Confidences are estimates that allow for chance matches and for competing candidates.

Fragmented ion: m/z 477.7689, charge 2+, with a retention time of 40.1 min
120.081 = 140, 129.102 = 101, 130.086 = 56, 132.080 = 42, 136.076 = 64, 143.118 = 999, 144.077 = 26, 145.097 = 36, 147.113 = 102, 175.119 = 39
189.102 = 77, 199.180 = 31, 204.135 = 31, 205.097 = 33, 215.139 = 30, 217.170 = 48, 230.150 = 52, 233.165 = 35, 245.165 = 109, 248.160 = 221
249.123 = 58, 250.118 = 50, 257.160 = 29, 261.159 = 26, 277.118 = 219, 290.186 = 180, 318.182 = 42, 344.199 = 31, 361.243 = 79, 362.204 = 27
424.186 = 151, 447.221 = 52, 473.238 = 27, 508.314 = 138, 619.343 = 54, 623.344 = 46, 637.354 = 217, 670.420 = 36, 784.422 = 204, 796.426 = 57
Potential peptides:
1) (+57.02)-LFEFLTK [fairly high, 85%]
Elemental formula: C47H71N9O12 | Theoretical neutral mass: 953.5222 Da | Precursor error: +1.1 ppm | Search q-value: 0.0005 | Protein: D-dopachrome decarboxylase (DDT, A0A9L0T8N9) | Location: 81-87 | Precursor neutral mass: 953.523 Da | Residues the ladder does not order: none
Peak assignments:
143.118 a1
248.160 y2
277.118 int(FE)
637.354 y5
784.422 y6
290.186 a2
424.186 int(FEF)
120.081 immonium F
508.314 y4
147.113 y1
129.102 y1-H2O
361.243 y3
249.123 int(FE-CO)
130.086 y1-NH3
619.343 y5-H2O
447.221 b3
230.150 y2-H2O
318.182 b2
233.165 int(FL-CO)
344.199 int(FLT-H2O)
215.139 int(LT)
362.204 int(FLT)
261.159 int(FL)

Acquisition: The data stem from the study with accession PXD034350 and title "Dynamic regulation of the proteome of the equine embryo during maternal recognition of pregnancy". The material is from Equus caballus. The study examines how the proteome and transcriptome of the equine embryo change during maternal recognition of pregnancy. Embryos were collected by uterine flushing from mares on days 10 to 13 after ovulation, and proteins were compared mainly between small (≤5 mm) and large (≥7 mm) embryos. Conditions of this sample: material: embryo (conceptus). Proteins were digested with trypsin. These are HCD spectra acquired on Q Exactive HF.